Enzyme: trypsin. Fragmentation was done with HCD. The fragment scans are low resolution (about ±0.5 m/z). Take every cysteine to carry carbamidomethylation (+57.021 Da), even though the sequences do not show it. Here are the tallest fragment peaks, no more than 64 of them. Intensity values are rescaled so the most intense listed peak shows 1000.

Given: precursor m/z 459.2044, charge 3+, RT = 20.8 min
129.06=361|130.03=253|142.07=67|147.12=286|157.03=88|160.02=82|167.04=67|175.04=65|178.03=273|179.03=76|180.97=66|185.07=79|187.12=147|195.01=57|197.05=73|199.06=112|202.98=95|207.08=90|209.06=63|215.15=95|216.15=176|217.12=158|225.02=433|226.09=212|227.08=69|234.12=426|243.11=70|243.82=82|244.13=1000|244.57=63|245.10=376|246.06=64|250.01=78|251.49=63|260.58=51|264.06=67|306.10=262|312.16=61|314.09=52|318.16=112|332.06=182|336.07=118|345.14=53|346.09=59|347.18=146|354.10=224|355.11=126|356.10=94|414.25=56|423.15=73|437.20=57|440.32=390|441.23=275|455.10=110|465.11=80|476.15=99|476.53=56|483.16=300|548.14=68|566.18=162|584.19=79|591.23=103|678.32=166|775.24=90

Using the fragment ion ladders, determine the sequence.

The uncharged mass of the precursor at m/z 459.2044 (3+) is 1374.591 Da.

y ladder (C-terminus first), start = water + proton (19.018):
y1 147.12: +128.10 = K/Q
y2 234.12: +87.00 = S
y3 347.18: +113.06 = L/I
y4 476.15: +128.97 = E
y5 591.23: +115.08 = D
y6 678.32: +87.09 = S
Final y -> MH+: 697.28 = a stretch that the mass alone does not identify

From the N-terminus, the b series, with one proton (1.007) as its origin:
b2 225.02: +224.01 = perhaps H + S (order unknown)
b3 354.10: +129.08 = E
b4 483.16: +129.06 = E
b5 584.19: +101.03 = T

b 584.19 plus y 678.32 differs from the neutral mass plus two protons by 114.10 = N

Combined: [224.01]EETNSDELS(K/Q). These steps give only the mass of each gap. Leu and Ile weigh the same, so both are written L.

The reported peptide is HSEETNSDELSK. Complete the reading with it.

- HS: calculated 224.091, observed 224.01
Peptide mass: 1374.590 Da (calculated).

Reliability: 0.99
Explained peaks: 129.06 [y1-H2O], 147.12 [y1], 197.05 [a2], 207.08 [b2-H2O], 216.15 [y2-H2O], 225.02 [b2], 234.12 [y2], 336.07 [b3-H2O], 347.18 [y3], 354.10 [b3], 465.11 [b4-H2O], 476.15 [y4], 483.16 [b4], 566.18 [b5-H2O], 584.19 [b5], 591.23 [y5], 678.32 [y6]